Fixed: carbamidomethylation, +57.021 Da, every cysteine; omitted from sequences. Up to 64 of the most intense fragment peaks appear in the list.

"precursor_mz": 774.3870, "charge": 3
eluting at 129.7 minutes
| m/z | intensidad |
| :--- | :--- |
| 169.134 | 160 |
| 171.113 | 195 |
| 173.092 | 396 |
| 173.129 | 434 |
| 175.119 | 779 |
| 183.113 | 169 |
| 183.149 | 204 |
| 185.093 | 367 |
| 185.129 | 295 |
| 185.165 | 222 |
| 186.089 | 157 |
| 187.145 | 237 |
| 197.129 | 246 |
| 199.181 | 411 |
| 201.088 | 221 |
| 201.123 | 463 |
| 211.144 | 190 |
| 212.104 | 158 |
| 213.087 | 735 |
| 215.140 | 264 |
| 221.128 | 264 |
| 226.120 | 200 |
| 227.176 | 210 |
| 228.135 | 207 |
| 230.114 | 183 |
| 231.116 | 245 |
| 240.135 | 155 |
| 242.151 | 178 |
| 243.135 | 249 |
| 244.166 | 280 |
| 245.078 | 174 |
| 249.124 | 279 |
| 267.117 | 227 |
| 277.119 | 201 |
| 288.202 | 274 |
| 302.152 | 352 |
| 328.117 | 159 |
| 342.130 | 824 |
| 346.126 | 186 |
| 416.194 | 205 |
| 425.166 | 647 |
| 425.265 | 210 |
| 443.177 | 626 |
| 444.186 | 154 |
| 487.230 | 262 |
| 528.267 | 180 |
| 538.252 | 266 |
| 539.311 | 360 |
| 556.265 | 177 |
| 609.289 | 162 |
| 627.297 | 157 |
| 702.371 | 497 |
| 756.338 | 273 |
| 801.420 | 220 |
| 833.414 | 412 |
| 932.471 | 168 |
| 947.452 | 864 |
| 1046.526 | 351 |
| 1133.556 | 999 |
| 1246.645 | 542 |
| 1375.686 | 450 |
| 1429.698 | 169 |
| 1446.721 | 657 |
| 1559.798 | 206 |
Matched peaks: 175.119 (y1); 288.202 (y2); 425.265 (y3); 539.311 (y4); 702.371 (y5); 833.414 (y6); 947.452 (y7); 1046.526 (y8); 1133.556 (y9); 1246.645 (y10); 1375.686 (y11); 1446.721 (y12); 1559.798 (y13); 173.092 (b2); 1429.698 (y12-NH3); 302.152 (b3-H2O); 328.117 (int DET-H2O); 342.130 (int PDE); 346.126 (int DET); 443.177 (int PDET); 556.265 (int PDETI); 627.297 (int PDETIA)
Assignment: ATFPDETIAELSVNMYNHLR (prob. 0.99)
Modified residues: none
Precursor mass error: +10.1 ppm
Matched intensity: 47%
Protein's organism: Felis catus
Neutral mass: 2320.139 Da
Cleavage: one end was not made by the enzyme

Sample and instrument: The sample was taken from Felis catus. Sample conditions: material: brain tissue; health: healthy. Protease: trypsin. The mass spectrometer used was Q Exactive HF, with HCD as the fragmentation method.